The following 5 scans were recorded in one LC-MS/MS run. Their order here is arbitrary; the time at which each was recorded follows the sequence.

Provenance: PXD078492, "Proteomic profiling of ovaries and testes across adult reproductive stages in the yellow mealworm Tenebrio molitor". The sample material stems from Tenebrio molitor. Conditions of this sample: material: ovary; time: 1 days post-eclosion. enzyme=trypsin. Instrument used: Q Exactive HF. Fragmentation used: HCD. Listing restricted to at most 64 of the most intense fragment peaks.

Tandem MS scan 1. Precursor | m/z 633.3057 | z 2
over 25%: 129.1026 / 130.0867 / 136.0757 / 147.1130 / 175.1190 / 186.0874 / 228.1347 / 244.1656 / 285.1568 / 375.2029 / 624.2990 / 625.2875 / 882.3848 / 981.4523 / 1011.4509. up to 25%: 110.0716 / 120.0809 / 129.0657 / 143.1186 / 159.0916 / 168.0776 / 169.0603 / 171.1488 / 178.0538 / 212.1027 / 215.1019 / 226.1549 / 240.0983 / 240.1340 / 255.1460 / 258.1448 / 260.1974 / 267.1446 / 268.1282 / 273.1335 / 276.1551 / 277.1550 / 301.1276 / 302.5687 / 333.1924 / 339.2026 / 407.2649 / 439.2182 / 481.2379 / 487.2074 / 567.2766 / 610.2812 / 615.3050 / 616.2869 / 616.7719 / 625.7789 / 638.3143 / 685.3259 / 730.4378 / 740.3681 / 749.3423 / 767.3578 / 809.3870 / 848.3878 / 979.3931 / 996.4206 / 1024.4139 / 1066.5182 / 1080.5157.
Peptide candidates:
#1 QGVVDEAQYEK (99%)
Peak labels: 147.1130 -> y1+; 276.1551 -> y2+; 439.2182 -> y3+; 567.2766 -> y4+; 638.3143 -> y5+; 767.3578 -> y6+; 882.3848 -> y7+; 981.4523 -> y8+; 1080.5157 -> y9+; 186.0874 -> b2+; 285.1568 -> b3+; 129.1026 -> y1-H2O+; 130.0867 -> y1-NH3+; 258.1448 -> y2-H2O+; 749.3423 -> y6-H2O+; 168.0776 -> b2-H2O+; 169.0603 -> b2-NH3+; 267.1446 -> b3-H2O+; 268.1282 -> b3-NH3+; 481.2379 -> b5-H2O+; 610.2812 -> b6-H2O+; 624.2990 -> prec-H2O++; 215.1019 -> int. VD; 136.0757 -> Imm-Y
RT (min): 34.9

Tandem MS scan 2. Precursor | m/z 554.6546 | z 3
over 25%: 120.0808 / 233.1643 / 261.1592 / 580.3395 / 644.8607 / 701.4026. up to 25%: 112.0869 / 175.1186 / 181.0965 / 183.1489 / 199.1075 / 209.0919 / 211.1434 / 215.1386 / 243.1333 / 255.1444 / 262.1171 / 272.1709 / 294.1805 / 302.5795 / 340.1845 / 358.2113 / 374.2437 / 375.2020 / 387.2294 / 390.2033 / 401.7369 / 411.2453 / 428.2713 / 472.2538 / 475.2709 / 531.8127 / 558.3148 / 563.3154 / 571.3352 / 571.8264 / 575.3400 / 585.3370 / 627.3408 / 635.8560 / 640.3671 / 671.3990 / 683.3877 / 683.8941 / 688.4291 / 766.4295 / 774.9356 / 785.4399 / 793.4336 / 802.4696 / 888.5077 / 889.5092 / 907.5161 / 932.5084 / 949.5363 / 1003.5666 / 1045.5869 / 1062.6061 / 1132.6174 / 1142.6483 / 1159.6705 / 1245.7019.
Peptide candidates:
#1 LFIEPIFNLFRPR (99%)
Peak labels: 175.1186 -> y1+; 272.1709 -> y2+; 428.2713 -> y3+; 575.3400 -> y4+; 688.4291 -> y5+; 802.4696 -> y6+; 401.7369 -> y6++; 949.5363 -> y7+; 475.2709 -> y7++; 531.8127 -> y8++; 1159.6705 -> y9+; 580.3395 -> y9++; 644.8607 -> y10++; 701.4026 -> y11++; 774.9356 -> y12++; 261.1592 -> b2+; 374.2437 -> b3+; 255.1444 -> y2-NH3+; 411.2453 -> y3-NH3+; 558.3148 -> y4-NH3+; 671.3990 -> y5-NH3+; 785.4399 -> y6-NH3+; 932.5084 -> y7-NH3+; 1045.5869 -> y8-NH3+; 1142.6483 -> y9-NH3+; 571.8264 -> y9-NH3++; 635.8560 -> y10-H2O++; 766.4295 -> y12-NH3++; 233.1643 -> a2+; 183.1489 -> int. PI-CO; 211.1434 -> int. PI; 215.1386 -> int. IE-CO; 243.1333 -> int. IE; 262.1171 -> int. FN; 340.1845 -> int. IEP; 358.2113 -> int. PIF; 375.2020 -> int. IFN; 390.2033 -> int. FIE; 472.2538 -> int. PIFN; 585.3370 -> int. PIFNL; 112.0869 -> Imm-R-NH3; 120.0808 -> Imm-F
RT (min): 116.1

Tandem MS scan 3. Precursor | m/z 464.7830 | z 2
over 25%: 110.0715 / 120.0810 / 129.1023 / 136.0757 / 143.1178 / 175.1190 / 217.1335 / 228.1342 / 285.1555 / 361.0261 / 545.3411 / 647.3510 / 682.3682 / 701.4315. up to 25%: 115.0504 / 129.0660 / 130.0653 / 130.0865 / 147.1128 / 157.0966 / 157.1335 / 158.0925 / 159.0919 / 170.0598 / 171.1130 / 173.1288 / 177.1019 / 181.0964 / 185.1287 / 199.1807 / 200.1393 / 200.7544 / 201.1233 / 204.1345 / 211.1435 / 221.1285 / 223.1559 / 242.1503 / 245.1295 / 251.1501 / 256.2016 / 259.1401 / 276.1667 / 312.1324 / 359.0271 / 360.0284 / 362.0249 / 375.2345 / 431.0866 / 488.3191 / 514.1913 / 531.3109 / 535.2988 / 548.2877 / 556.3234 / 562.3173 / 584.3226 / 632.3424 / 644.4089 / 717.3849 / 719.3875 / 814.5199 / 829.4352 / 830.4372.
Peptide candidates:
#1 [+43.0058]-ALGVGLVTR (85%)
Peak labels: 175.1190 -> y1+; 276.1667 -> y2+; 375.2345 -> y3+; 488.3191 -> y4+; 545.3411 -> y5+; 644.4089 -> y6+; 701.4315 -> y7+; 814.5199 -> y8+; 115.0504 -> b1+; 228.1342 -> b2+; 285.1555 -> b3+; 158.0925 -> y1-NH3+; 259.1401 -> y2-NH3+; 200.1393 -> a2+
RT (min): 95.3

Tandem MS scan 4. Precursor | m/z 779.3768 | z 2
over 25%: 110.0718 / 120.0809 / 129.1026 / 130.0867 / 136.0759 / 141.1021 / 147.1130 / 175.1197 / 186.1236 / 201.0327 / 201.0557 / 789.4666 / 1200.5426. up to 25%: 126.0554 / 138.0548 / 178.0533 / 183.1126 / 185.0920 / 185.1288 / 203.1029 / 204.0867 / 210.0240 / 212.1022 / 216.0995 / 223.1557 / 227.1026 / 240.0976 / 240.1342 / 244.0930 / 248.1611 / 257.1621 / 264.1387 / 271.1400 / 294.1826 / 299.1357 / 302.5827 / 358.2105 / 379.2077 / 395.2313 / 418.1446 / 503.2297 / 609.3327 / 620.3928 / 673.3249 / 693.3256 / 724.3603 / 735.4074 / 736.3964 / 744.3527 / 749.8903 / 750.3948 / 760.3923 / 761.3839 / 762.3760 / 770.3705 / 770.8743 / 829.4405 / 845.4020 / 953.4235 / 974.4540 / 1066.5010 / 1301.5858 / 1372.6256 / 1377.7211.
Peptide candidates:
#1 [+57.0215]-KATPEETAYDTFK (85%)
#2 K[+57.0215]ATPEETAYDTFK (5%)
Positional isomers that this scan does not fully resolve.
Peak labels (best match): 147.1130 -> y1+; 294.1826 -> y2+; 395.2313 -> y3+; 673.3249 -> y5+; 744.3527 -> y6+; 845.4020 -> y7+; 974.4540 -> y8+; 1200.5426 -> y10+; 1301.5858 -> y11+; 1372.6256 -> y12+; 186.1236 -> b1+; 257.1621 -> b2+; 358.2105 -> b3+; 129.1026 -> y1-H2O+; 130.0867 -> y1-NH3+; 240.1342 -> b2-NH3+; 770.3705 -> prec-H2O++; 770.8743 -> prec-NH3++; 120.0809 -> Imm-F; 136.0759 -> Imm-Y
RT (min): 48.8

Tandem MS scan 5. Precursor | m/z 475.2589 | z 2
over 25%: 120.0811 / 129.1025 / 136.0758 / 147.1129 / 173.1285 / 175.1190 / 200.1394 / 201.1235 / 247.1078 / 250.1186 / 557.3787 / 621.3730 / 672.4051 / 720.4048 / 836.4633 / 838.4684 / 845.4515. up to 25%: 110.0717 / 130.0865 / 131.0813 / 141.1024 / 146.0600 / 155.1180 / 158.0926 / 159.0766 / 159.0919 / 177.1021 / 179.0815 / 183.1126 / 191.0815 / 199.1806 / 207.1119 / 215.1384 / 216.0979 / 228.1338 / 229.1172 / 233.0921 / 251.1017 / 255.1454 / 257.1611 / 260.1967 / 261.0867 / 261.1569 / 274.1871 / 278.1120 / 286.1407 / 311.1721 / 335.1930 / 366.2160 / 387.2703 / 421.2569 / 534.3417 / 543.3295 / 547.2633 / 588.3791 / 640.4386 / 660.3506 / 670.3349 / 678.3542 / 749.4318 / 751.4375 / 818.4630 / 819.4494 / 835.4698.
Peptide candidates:
#1 NYDGLIVR (99%)
Peak labels: 175.1190 -> y1+; 274.1871 -> y2+; 387.2703 -> y3+; 557.3787 -> y5+; 672.4051 -> y6+; 835.4698 -> y7+; 278.1120 -> b2+; 158.0926 -> y1-NH3+; 257.1611 -> y2-NH3+; 261.0867 -> b2-NH3+; 250.1186 -> a2+; 286.1407 -> int. DGL; 136.0758 -> Imm-Y
RT (min): 54.8